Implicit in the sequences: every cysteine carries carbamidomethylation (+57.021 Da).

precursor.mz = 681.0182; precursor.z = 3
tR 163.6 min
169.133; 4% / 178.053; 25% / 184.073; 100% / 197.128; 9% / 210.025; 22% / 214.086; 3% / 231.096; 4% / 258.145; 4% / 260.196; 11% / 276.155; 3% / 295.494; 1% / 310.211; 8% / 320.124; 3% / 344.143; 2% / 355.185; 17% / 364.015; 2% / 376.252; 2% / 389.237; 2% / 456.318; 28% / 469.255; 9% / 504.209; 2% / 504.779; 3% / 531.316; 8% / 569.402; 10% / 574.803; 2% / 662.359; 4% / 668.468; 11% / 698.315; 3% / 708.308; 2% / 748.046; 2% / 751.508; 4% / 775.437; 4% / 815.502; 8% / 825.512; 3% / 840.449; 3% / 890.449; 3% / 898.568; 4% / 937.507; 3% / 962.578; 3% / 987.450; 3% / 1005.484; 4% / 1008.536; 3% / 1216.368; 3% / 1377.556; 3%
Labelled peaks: y4 456.318, y2 260.196, y6 668.468, y5 569.402, int(VLP) 310.211, y7 815.502, y7-CH4SO 751.508, b3 320.124, y8 962.578
Top hit: DGFTEMLGDLFM[Oxidation]VLPVIK (0.90)
Modified residues: oxidation on M12
Formula: C94H149N19O27S2
Precursor mass error: +0.8 ppm
Observed mass: 2040.033 Da
Order not shown by the fragments: D1-F3, T4-L10, P15-V16, I17-K18

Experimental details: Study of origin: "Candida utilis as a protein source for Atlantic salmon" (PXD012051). The sample was prepared from Salmo salar. Proteins were digested with trypsin. MS used: Q Exactive.